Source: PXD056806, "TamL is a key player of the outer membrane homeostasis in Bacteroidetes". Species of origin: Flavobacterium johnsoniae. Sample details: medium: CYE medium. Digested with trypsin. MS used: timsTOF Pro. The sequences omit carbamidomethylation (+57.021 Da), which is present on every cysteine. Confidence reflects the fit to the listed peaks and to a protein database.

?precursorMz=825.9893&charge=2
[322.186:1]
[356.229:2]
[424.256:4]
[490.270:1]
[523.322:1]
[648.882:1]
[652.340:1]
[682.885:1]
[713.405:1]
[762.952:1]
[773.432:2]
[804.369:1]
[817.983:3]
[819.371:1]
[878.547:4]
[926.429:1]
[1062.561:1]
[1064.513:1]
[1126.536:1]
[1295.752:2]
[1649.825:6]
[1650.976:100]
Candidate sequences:
1. KVQPLVNVPVSLAMR 60%
2. anything else 40%
Neutral mass: 1649.964 Da
Labelled peaks:
773.432 y7
1295.752 y12
356.229 b3
878.547 b8
1650.976 precursor